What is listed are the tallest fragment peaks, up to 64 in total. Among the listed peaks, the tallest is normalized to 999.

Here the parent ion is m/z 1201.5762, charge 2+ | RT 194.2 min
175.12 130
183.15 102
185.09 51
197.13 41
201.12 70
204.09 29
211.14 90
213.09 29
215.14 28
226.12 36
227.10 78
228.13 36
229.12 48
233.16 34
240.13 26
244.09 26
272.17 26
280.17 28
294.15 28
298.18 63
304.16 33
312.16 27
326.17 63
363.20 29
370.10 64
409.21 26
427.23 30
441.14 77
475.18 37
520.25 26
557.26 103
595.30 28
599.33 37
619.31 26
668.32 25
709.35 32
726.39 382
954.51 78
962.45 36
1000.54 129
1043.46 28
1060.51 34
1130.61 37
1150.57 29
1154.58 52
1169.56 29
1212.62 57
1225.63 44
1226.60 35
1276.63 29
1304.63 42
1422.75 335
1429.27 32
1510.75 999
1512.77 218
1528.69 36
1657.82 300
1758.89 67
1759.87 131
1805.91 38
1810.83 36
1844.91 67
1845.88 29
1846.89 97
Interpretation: GSDSPLSTFPSTAAEIDQFLYR, probability 90%
Mods: none
Molecular formula: C107H160N26O37
Calculated monoisotopic mass: 2401.1438 Da
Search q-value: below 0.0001
Source protein: Ubiquinone biosynthesis protein (A0A3Q0KEM3)
Location: 154-175
Precursor neutral mass: 2401.138 Da
Order taken from the database: G1-L6, S7-T8, P10-T12, A14-D17, Q18-Y21
Peak identities: 1510.75: y(13), 726.39: y(5), 1657.82: y(14), 175.12: y(1), 557.26: b(6), 183.15: internal PL-CO, 211.14: internal PL, 201.12: internal LS, 298.18: internal SPL, 1154.58: y(9), 185.09: internal SP, 229.12: internal ID, 1225.63: y(10), 1845.88: y(16), 280.17: internal SPL-H2O, 244.09: internal DQ

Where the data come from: Organism of origin: Schistosoma mansoni. Sample conditions: material: male posterior third (back end); time: adult, 45 days after mouse infection; sex: male. Digest: trypsin.